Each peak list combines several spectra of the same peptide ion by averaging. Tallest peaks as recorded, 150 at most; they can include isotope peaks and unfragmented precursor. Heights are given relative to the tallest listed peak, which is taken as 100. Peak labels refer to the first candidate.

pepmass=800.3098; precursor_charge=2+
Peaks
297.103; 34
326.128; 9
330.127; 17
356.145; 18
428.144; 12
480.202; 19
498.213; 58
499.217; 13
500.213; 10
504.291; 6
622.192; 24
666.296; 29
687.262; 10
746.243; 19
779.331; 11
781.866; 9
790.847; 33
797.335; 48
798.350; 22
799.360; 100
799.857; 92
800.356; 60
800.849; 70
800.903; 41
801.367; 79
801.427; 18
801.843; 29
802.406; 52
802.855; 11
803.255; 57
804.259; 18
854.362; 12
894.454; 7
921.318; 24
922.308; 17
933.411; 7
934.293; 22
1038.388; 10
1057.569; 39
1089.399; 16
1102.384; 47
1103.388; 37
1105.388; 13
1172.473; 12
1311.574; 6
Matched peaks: 297.10 y2+ +DY, 428.14 y3+ +M, 746.24 y7+, 803.26 y8+ +G, 934.29 y9+ +M, 1102.38 y11+ +PA, 330.13 b3+ +EEA, 498.21 b5+ +PA, 666.30 b7+ +PA, 797.34 b8+ +M, 854.36 b9+ +G, 1172.47 b13+, 1038.39 y11-CH4SO+, 480.20 b5-H2O+, 779.33 b8-H2O+, 499.22 b5+ iso1, 798.35 b8+ iso1, 804.26 y8+ iso1, 1103.39 y11+ iso1
Candidate peptides: {"EEAPAPAMGGM(ox)GGMDY": "fairly confident"}
Mods: oxidation on M11
Formula: C65H98N16O25S3
Calculated monoisotopic mass: 1598.6051 Da
Matched intensity: 38%
Cleavages seen: 7 of 15
Source protein: Chaperonin CPN60-2, mitochondrial (CPN60II, Q43298)
Protein's organism: Zea mays
Residues whose order the peaks leave open: E1-A3, P4-A5, P6-A7, G10-G13, D15-Y16

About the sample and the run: Organism: Zea mays. Ions fragmented via CID.